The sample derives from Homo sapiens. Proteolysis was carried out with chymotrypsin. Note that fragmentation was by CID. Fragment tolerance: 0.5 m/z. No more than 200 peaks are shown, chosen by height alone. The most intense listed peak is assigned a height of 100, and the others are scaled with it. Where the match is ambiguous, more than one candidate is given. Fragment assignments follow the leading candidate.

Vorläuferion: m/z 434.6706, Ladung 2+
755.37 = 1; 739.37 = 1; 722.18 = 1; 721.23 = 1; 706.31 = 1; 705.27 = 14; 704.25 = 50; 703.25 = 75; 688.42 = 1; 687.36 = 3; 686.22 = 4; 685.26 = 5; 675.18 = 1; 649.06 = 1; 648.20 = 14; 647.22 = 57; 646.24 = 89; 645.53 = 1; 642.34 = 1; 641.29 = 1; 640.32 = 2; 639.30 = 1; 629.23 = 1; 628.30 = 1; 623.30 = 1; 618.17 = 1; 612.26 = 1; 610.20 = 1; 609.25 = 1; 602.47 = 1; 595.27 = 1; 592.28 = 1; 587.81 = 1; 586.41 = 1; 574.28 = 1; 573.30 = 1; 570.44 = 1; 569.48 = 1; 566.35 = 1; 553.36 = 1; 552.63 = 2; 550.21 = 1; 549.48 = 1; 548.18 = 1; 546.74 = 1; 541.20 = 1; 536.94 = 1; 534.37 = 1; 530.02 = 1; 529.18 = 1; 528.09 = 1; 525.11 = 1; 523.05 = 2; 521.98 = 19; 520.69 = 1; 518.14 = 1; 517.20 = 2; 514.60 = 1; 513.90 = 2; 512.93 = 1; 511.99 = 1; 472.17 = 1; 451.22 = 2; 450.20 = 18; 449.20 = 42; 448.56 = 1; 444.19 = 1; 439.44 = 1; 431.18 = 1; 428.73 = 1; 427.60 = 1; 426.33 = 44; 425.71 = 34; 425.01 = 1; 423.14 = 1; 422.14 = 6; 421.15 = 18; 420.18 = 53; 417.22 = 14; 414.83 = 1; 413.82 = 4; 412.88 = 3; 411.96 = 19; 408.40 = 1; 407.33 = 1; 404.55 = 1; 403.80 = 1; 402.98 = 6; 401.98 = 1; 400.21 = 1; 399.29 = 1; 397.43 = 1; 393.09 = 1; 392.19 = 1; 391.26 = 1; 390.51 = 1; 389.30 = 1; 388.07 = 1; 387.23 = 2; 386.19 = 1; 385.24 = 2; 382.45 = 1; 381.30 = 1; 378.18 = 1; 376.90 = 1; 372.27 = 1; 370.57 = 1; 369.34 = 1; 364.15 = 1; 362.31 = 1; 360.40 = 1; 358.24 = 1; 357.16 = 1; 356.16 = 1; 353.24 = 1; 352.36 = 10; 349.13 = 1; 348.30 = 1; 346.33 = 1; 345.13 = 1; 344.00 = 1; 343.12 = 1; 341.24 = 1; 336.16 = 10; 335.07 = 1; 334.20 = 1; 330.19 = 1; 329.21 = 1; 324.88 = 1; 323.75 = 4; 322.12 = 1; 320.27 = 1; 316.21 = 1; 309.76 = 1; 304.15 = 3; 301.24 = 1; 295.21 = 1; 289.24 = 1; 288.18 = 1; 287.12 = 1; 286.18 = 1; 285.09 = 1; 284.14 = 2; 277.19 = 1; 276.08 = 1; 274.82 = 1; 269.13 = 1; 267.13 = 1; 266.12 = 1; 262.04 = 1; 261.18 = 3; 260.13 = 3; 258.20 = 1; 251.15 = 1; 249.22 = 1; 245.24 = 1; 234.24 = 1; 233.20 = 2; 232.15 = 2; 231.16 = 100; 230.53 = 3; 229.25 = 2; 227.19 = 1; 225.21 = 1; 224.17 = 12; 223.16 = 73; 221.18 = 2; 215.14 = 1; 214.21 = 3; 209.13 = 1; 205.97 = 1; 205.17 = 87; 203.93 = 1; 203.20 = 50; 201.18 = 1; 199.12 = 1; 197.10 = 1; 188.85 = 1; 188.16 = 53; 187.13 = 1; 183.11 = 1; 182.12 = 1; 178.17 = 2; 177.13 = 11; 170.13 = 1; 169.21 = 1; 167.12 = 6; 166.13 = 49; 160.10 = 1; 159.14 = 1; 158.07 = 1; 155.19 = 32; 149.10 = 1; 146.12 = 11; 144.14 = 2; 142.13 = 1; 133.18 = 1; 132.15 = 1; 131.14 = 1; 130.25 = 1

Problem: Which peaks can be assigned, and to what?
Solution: y1 166.13, y2 223.16, y3 352.36, y4 449.20, b2 260.13, b3 420.18, b5 646.24, b6 703.25, y2-H2O 205.17, b6-H2O 685.26, p-H2O++ 425.71, y3 isotope 353.24, b3 isotope 421.15

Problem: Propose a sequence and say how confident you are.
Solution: C(+57.02)VC(+57.02)PEGF
How sure: 99%
Not ruled out: none

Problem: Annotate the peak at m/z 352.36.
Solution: Ion y3 is the peak at m/z 352.36: the last 3 residues (EGF), charge 1+.

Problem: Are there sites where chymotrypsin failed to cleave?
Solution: Missed cleavages: none.

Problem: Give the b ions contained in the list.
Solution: b2, b3, b5 and b6.

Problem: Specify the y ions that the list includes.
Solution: y1, y2, y3 and y4.